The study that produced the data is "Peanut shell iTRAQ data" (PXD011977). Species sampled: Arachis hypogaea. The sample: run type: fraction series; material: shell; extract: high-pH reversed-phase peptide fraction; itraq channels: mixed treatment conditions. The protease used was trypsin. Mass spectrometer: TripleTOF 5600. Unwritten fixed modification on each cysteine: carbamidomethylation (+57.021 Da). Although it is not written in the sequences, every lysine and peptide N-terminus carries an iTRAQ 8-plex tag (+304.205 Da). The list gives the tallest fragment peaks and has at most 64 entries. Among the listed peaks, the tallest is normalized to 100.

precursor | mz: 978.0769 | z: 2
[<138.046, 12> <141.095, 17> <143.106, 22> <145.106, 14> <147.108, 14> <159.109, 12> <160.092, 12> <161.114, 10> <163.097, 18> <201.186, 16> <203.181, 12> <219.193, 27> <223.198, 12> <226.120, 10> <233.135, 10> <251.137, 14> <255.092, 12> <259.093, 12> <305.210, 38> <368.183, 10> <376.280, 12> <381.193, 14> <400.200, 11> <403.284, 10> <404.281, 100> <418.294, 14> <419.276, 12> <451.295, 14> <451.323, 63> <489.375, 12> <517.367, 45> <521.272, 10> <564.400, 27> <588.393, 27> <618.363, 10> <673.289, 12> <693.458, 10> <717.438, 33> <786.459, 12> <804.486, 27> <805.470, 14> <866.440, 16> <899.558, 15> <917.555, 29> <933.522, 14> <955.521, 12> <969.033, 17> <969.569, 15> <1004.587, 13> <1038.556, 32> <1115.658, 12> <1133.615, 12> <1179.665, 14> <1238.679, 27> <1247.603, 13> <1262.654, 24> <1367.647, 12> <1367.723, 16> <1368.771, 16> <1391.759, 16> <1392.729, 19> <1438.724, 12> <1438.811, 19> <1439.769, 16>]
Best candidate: VIAESLSEEEIK
Conf.: confident
PTMs: only the fixed ones | Elemental formula: C72[13C]14H147N19[15N]2O29 | Mass error: +15.8 ppm | Protein: non-specific serine/threonine protein kinase (Ahy_A04g021220, A0A445DJR0) | Species: Arachis hypogaea | Precursor neutral mass: 1954.139 Da
Annotated peaks: 259.093 is internal-EE; 305.210 is whole tag; 376.280 is a1; 404.281 is b1; 451.323 is y1; 489.375 is a2; 517.367 is b2; 564.400 is y2; 588.393 is b3; 693.458 is y3; 717.438 is b4; 786.459 is b5-H2O; 804.486 is b5; 805.470 is y4-NH3; 899.558 is b6-H2O; 917.555 is b6; 933.522 is y5-H2O; 1004.587 is b7; 1038.556 is y6; 1133.615 is b8; 1238.679 is y8; 1262.654 is b9; 1367.723 is y9